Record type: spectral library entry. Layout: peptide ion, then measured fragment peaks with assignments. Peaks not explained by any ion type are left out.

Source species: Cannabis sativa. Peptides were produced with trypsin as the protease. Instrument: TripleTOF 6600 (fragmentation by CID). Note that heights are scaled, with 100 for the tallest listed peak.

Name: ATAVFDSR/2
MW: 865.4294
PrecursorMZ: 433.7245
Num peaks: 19
120.0795 22 F immonium
121.0844 2 F immonium iso1
145.0996 23 a2
155.0795 13 b2-H2O
158.0945 8 y1-NH3
173.0926 38 b2
175.1172 10 y1
226.1198 32 b3-H2O
244.1325 20 b3
245.1253 7 y2-NH3
262.1529 62 y2
377.1770 12 y3
398.2108 3 y7^2
424.7138 7 precursor-H2O^2
524.2445 97 y4
623.3133 59 y5
677.3175 6 y6-NH3
694.3546 100 y6
795.4141 5 y7
Conf.: 0.99

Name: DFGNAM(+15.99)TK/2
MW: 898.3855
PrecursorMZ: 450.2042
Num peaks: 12
120.0791 14 F immonium
129.1022 8 y1-H2O
130.0842 7 y1-NH3
147.1124 8 y1
235.1081 74 a2
245.0900 4 b2-H2O
248.1612 4 y2
263.1029 15 b2
320.1241 5 b3
573.2969 22 y6-CH4SO
619.2809 3 y6-H2O
637.2933 100 y6
Conf.: 0.85

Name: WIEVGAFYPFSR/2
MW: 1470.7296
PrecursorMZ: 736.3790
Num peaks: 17
120.0828 22 F immonium
136.0757 16 Y immonium
157.0969 14 int(VG)
159.0931 35 W immonium
272.1710 68 a2
300.1688 11 b2
429.2142 22 b3
489.2365 11 y4-NH3
506.2668 19 y4
510.2651 11 b4-H2O
669.3435 14 y5
887.4464 8 y7
944.4442 65 y8
1043.5497 38 y9
1154.5583 8 y10-H2O
1172.5553 100 y10
1285.6786 8 y11
Conf.: 0.99